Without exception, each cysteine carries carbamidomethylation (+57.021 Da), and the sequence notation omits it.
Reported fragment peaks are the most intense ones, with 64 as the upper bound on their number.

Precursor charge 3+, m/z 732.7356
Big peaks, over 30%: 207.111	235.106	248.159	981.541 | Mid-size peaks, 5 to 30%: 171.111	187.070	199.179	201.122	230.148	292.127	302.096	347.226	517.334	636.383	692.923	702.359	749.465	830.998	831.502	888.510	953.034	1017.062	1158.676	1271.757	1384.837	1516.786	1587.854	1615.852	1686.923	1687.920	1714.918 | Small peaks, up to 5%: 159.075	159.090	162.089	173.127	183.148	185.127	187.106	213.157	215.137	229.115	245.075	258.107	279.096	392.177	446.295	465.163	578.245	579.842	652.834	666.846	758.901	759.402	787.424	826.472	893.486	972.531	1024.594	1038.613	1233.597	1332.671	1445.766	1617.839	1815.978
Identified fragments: 248.159 = y2; 347.226 = y3; 446.295 = y4; 517.334 = y5; 1158.676 = y11; 579.842 = y11^2; 1271.757 = y12; 636.383 = y12^2; 1384.837 = y13; 692.923 = y13^2; 749.465 = y14^2; 830.998 = y15^2; 888.510 = y16^2; 953.034 = y17^2; 981.541 = y18^2; 1017.062 = y19^2; 235.106 = b2; 292.127 = b3; 230.148 = y2-H2O; 215.137 = y4-NH3^2; 972.531 = y18-H2O^2; 207.111 = a2; 159.075 = internal-SA; 171.111 = internal-AV; 173.127 = internal-LS-CO; 185.127 = internal-LA; 187.070 = internal-GE; 201.122 = internal-LS; 213.157 = internal-VL; 245.075 = internal-ED; 258.107 = internal-AGE; 279.096 = internal-DY; 302.096 = internal-GED; 392.177 = internal-DYL; 831.502 = y15^2 M+1
Interpretation: YAGEDYLILSARDVLAVVTK (0.99)
Share of listed intensity explained: 76%
Bond coverage: 13 of 19
Cleavage: one end was not made by the enzyme
Order not shown by the fragments: S10-L15, T19-K20

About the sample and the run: Recorded for this sample: organism: Homo sapiens; material: dental calculus (archaeological). The proteins were cleaved with trypsin. MS/MS on Q Exactive Plus, fragmentation by HCD.